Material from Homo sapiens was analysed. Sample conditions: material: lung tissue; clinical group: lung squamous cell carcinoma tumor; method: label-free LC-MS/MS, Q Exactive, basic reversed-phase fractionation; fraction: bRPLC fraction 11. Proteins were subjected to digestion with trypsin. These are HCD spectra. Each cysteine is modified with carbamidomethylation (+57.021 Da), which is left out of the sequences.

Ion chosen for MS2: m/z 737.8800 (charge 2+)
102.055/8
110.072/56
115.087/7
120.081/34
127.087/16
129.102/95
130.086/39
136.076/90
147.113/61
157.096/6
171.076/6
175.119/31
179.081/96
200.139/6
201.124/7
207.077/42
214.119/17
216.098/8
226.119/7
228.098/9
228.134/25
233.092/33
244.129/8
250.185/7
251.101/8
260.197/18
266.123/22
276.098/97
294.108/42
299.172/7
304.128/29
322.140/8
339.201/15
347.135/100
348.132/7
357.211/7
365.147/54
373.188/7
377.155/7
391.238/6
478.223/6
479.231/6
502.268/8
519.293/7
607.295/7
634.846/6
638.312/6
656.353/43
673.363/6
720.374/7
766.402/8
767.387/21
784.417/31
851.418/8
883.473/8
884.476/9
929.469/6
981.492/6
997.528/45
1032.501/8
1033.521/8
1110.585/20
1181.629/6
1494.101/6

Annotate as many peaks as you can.
| m/z | ion |
|---|---|
| 147.113 | y1 +K |
| 260.197 | y2 +L |
| 391.238 | y3 +M |
| 519.293 | y4 +Q |
| 656.353 | y5 +H |
| 784.417 | y6 +Q |
| 883.473 | y7 +V |
| 997.528 | y8 +N |
| 1181.629 | y10 +AL |
| 634.846 | y11++ +S |
| 207.077 | b1 +(carb)-Y |
| 294.108 | b2 +S |
| 365.147 | b3 +A |
| 478.223 | b4 +L |
| 129.102 | y1-H2O |
| 130.086 | y1-NH3 |
| 502.268 | y4-NH3 |
| 767.387 | y6-NH3 |
| 276.098 | b2-H2O |
| 347.135 | b3-H2O |
| 179.081 | a1 |
| 200.139 | int. LN-CO |
| 214.119 | int. NV |
| 228.134 | int. LN |
| 266.123 | int. QH |
| 299.172 | int. ALN |
| 373.188 | int. QML |
| 110.072 | Imm-H |
| 136.076 | Imm-Y |
| 884.476 | y7 isotope |

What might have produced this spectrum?
1) (carb)-YSALNVQHQMLK (confidence 99%)